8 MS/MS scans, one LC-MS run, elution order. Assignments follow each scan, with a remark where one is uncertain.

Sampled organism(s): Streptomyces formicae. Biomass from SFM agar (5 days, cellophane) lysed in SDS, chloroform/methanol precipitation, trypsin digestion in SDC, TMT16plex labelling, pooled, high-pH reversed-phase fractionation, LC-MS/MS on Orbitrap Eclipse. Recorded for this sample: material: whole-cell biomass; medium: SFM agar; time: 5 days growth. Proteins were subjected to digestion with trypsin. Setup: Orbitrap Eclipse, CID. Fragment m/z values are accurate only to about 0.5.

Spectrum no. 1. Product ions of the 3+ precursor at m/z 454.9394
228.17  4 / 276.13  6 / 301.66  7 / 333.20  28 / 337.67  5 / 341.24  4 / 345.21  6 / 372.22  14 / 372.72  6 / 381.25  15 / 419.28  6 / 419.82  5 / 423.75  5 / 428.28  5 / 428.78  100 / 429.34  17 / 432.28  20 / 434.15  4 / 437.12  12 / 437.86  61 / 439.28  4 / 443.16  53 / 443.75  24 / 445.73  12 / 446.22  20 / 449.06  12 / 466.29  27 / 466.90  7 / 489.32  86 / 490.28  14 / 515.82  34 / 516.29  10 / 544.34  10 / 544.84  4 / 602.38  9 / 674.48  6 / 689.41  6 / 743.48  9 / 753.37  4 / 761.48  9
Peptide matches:
- (tmtpro)-LAGQSLGVGTR, probability 99%
Precursor mass error: +0.9 ppm
Intensity explained: 67%
Labelled peaks: 428.78 b6-H2O^2+ or y9-H2O^2+ | 489.32 y5 or b2 | 437.86 y9^2+ or b6^2+ | 515.82 b8^2+ | 333.20 y3 | 466.29 b7^2+ | 432.28 y4 | 381.25 b5^2+ | 372.22 b5-H2O^2+ | 449.06 precursor-H2O^3+ | 544.34 b9^2+ | 743.48 b5-H2O | 602.38 y6 | 761.48 b5 | 301.66 y6^2+ | 345.21 y7^2+ | 689.41 y7 | 674.48 b4 | 276.13 y2

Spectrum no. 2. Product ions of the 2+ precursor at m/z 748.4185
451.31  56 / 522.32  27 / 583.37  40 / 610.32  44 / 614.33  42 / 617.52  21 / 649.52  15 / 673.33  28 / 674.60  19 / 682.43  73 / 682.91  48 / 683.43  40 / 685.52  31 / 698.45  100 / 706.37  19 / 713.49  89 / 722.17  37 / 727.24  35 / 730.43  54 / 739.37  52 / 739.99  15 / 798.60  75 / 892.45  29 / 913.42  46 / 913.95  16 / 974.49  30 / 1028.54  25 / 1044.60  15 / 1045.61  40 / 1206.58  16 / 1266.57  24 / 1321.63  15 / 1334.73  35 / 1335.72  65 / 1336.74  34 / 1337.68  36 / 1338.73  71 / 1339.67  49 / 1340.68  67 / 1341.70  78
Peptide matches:
- (tmtpro)-YDDLYAK(tmtpro), probability 99%
Precursor mass error: +0.6 ppm
Intensity explained: 32%
Labelled peaks: 698.45 b3 | 798.60 y4 | 451.31 y1 | 739.37 precursor-H2O^2+ | 913.42 y5 | 1045.61 b6 | 583.37 b2 | 685.52 y3 | 974.49 b5 | 522.32 y2 | 1028.54 y6 or b6-NH3

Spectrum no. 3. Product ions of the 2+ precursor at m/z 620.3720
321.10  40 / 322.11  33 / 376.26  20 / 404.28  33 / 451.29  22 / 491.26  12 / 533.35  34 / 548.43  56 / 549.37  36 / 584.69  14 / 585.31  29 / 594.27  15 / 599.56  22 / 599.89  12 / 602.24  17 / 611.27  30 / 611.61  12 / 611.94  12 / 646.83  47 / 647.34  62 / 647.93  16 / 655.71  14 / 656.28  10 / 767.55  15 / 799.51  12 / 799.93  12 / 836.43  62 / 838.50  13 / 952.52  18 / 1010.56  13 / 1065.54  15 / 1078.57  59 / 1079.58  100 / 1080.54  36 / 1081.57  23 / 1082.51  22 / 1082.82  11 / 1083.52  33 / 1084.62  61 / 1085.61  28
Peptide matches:
- (tmtpro)-VSYLAGGLR, probability 80%
- (tmtpro)-VSYIAGGLR, probability 20%
Labelled peaks (first sequence): 836.43 y8 | 404.28 b1 | 611.27 precursor-H2O^2+ | 376.26 a1 | 952.52 b7 | 767.55 b4 | 1065.54 b8 | 838.50 b5 | 491.26 b2

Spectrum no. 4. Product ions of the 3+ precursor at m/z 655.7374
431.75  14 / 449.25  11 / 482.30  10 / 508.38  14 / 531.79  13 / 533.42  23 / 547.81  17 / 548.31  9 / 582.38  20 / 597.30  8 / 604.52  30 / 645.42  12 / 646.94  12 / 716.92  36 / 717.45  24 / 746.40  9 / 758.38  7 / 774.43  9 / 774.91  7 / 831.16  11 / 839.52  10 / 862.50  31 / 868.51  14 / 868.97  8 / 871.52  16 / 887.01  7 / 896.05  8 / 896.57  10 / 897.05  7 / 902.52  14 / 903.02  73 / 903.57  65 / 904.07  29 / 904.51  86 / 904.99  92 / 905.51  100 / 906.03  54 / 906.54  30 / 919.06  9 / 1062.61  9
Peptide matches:
- (tmtpro)-LDK(tmtpro)ELIGNVSLR, probability 99%
Precursor mass error: -0.6 ppm
Intensity explained: 19%
Labelled peaks: 716.92 y10^2+ | 604.52 b5^2+ | 533.42 b2 | 547.81 b4^2+ | 871.52 y8 | 645.42 y6 | 839.52 b10^2+ | 746.40 b8^2+ | 774.43 y11^2+ | 896.05 b11^2+ | 758.38 y7 | 887.01 b11-H2O^2+

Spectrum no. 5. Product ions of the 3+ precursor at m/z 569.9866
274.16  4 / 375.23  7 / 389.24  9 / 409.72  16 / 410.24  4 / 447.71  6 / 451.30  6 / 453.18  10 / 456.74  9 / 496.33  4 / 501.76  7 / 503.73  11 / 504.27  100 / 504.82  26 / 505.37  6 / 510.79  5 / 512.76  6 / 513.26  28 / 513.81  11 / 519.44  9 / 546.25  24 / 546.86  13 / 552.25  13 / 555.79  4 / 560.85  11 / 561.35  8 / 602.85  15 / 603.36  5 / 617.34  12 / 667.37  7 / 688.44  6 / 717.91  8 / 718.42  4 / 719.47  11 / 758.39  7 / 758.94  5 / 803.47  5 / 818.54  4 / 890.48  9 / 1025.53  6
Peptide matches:
- (tmtpro)-TIAEVSDALETVR, probability 99%
Precursor mass error: +0.3 ppm
Intensity explained: 58%
Labelled peaks: 504.27 y4 | 546.25 b8^2+ | 409.72 b5^2+ | 602.85 b9^2+ | 617.34 y5 | 719.47 b4 | 453.18 b6^2+ | 890.48 y8 | 519.44 b2 | 717.91 b11^2+ | 501.76 b7-H2O^2+ | 758.39 b12-H2O^2+ | 375.23 y3 | 667.37 b10^2+ | 688.44 y6 | 510.79 b7^2+ | 803.47 y7 | 274.16 y2 | 818.54 b5

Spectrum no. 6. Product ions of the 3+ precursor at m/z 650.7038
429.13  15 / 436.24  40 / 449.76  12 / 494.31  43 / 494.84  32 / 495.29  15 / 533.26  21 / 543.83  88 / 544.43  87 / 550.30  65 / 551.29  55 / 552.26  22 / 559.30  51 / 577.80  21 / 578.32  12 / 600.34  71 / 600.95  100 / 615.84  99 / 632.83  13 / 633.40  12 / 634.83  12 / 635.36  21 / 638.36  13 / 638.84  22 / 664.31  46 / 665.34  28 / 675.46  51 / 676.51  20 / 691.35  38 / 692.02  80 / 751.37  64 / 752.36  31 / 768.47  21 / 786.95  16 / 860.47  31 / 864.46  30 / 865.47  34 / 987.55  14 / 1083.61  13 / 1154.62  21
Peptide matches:
- (tmtpro)-VSIAPSGAVISIDGFGR, probability 90%
Precursor mass error: -0.6 ppm
Intensity explained: 45%
Labelled peaks: 543.83 b9^2+ | 600.34 b10^2+ | 751.37 y7 | 551.29 y5 | 675.46 b4 | 664.31 y6 | 494.31 b8^2+ | 436.24 y4 | 752.36 y7 isotope | 860.47 b15^2+ | 864.46 y8 | 552.26 y5 isotope | 533.26 y5-H2O | 676.51 b4 isotope | 786.95 b14^2+ | 987.55 b8 | 638.36 y13^2+ | 634.83 b11-H2O^2+

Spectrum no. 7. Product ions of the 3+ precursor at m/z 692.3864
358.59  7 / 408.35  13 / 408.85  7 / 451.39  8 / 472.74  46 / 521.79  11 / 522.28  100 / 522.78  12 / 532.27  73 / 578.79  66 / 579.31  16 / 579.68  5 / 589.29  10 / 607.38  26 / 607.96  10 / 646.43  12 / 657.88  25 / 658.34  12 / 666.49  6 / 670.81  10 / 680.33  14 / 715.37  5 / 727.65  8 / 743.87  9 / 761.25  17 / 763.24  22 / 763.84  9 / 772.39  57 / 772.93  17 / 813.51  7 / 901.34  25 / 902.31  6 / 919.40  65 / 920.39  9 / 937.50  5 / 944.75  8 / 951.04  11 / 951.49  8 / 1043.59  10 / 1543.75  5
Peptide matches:
- (tmtpro)-VAQIVEVLGTDGGPPYR, probability 99%
Precursor mass error: -0.5 ppm
Intensity explained: 73%
Labelled peaks: 522.28 b7^2+ | 532.27 y4 | 578.79 b8^2+ | 919.40 y9 | 772.39 b13^2+ | 472.74 b6^2+ | 607.38 b9^2+ | 657.88 b10^2+ | 761.25 y7 | 680.33 y13^2+ | 408.35 b5^2+ | 646.43 y6 | 951.04 b16^2+ | 589.29 y5 | 1043.59 b7 | 920.39 y9 isotope | 743.87 b12^2+ | 451.39 y9-H2O^2+ | 1543.75 b13 | 715.37 b11^2+

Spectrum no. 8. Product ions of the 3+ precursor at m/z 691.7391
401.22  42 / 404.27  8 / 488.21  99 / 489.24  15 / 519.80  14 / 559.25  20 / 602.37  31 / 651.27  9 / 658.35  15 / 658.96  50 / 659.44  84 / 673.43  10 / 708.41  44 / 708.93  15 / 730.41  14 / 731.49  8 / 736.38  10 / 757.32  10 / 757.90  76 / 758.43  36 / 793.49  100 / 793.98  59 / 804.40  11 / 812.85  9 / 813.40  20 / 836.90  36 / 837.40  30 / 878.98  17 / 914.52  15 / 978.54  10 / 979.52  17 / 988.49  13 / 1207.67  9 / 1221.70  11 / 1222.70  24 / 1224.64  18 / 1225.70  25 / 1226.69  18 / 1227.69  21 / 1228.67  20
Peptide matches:
- (tmtpro)-LLQAPGTAFLVVASPER, probability 90%
Precursor mass error: +0.0 ppm
Intensity explained: 56%
Labelled peaks: 793.49 b13^2+ | 488.21 y4 | 659.44 b3 | 757.90 b12^2+ | 658.96 b10^2+ | 401.22 y3 | 836.90 b14^2+ | 602.37 b9^2+ | 559.25 y5 | 489.24 y4 isotope | 658.35 y6 | 730.41 b4 | 519.80 b8-H2O^2+ | 757.32 y7 | 731.49 b4 isotope